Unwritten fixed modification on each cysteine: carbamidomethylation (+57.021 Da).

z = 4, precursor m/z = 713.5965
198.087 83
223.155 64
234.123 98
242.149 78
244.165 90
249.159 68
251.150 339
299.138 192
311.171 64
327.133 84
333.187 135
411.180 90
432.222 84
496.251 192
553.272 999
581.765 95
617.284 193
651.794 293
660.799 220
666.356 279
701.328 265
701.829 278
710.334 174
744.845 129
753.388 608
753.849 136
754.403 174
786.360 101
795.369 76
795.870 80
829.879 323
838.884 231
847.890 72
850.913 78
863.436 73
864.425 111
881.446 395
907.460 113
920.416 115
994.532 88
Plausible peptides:
1. LHCLQNHMQASVSTSYLQSLGYSAR | 99%
Modifications: only the fixed ones | Molecular formula: C121H191N37O39S2 | Explained intensity: 80% | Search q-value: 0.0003 | Observed mass: 2850.357 Da | Order taken from the database: L1-H2, L4-Q9, T14-S15, S23-R25
Matched peaks: 223.155 is a2+, 242.149 is internal LQ, 251.150 is b2+, 333.187 is y3+, 411.180 is b3+, 432.222 is y8-H2O++, 496.251 is y4+, 553.272 is y5+, 581.765 is b9++, 617.284 is b10++, 651.794 is b11-H2O++, 660.799 is b11++, 666.356 is y6+, 701.328 is b12-H2O++, 701.829 is b12-H2O++ isotope, 710.334 is b12++, 744.845 is b13-H2O++, 753.388 is y7+, 753.849 is b13++, 795.369 is b14-H2O++, 795.870 is b14-H2O++ isotope, 838.884 is b15-H2O++, 847.890 is b15++, 863.436 is y8-H2O+, 864.425 is y8-NH3+, 881.446 is y8+, 920.416 is b16-H2O++, 994.532 is y9+

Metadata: The protease here was trypsin. Which instrument and fragmentation? Q Exactive and HCD.